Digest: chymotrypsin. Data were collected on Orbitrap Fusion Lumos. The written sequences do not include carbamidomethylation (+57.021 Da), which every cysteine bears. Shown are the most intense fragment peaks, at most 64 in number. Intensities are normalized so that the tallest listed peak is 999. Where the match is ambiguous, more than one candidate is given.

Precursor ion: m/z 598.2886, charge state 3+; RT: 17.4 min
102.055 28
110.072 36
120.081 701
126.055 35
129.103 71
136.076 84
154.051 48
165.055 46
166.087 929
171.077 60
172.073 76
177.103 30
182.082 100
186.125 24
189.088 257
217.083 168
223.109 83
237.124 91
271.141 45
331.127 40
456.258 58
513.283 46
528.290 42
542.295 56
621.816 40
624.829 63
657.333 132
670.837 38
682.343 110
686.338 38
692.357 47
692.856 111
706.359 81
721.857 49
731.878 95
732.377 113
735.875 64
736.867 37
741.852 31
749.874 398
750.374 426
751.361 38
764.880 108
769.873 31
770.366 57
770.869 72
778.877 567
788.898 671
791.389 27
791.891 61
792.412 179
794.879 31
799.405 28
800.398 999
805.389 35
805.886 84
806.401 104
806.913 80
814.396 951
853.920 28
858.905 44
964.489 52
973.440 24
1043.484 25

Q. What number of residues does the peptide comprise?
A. 18 residues long.

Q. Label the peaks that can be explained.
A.
814.396: b17(2+)
166.087: y1
120.081: immonium F
788.898: y16(2+)
778.877: b16(2+)
750.374: b15(2+)
189.088: a2
217.083: b2
732.377: y15(2+) isotope
682.343: y14(2+)
731.878: y15(2+)
237.124: y2
805.886: b17-NH3(2+)
770.869: b16-NH3(2+) isotope
624.829: y13(2+)
770.366: b16-NH3(2+)
964.489: y10
721.857: b14(2+)
331.127: b3
621.816: b12(2+)
686.338: b13(2+)
805.389: b17-H2O(2+)
741.852: b15-NH3(2+)
769.873: b16-H2O(2+)
102.055: immonium E
973.440: b10

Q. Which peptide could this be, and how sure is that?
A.
1. SENVDRGAGSIREAGGAF [0.99]

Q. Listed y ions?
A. y1, y2, y10, y13, y14, y15 and y16.

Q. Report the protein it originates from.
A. ATPase inhibitor, mitochondrial (ATP5IF1, Q9UII2), residues 30 to 47.

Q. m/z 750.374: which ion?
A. The ion b15(2+) accounts for m/z 750.374: the first 15 residues (SENVDRGAGSIREAG), charge 2+.